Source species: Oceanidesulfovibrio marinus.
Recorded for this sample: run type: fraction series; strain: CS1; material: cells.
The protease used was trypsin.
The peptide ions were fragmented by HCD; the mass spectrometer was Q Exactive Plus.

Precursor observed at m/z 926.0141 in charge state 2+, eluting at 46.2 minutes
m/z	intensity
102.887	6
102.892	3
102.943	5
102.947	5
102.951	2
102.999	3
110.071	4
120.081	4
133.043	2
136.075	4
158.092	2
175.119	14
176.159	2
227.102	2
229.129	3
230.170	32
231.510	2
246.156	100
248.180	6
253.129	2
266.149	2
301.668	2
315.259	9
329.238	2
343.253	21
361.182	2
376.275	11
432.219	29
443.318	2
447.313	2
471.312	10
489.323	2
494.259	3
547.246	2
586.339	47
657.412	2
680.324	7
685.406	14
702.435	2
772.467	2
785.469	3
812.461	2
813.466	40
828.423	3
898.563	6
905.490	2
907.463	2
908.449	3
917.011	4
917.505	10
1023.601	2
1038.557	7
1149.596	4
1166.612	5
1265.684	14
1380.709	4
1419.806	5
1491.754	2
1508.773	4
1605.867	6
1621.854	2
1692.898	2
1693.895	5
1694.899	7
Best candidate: [TMT6plex]-LQDVQLPPALDADAR (confidence 0.99)
Elemental formula: C78[13C]4H136N21[15N]O26 | Precursor mass error: +1.9 ppm | Share of listed intensity explained: 80% | Bonds covered: 11 of 14 | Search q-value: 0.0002 | Protein match: TlpA family protein disulfide reductase (DQK91_14320, A0A6P1ZEX2) | Organism: Oceanidesulfovibrio marinus | Neutral mass: 1850.014 Da
Fragment matches:
175.119 y1
246.156 y2
361.182 y3
432.219 y4
547.246 y5
828.423 y8
1038.557 y10
1166.612 y11
1265.684 y12
1380.709 y13
1508.773 y14
343.253 b1
471.312 b2
586.339 b3
685.406 b4
813.466 b5
1023.601 b7
1419.806 b11
1605.867 b13
158.092 y1-NH3
229.129 y2-NH3
907.463 y9-H2O
908.449 y9-NH3
1149.596 y11-NH3
1491.754 y14-NH3
315.259 a1
443.318 a2
657.412 a4
785.469 a5
917.011 precursor-H2O^2
917.505 precursor-NH3^2
266.149 int(PPA)
494.259 int(PPALD)
230.170 intact tag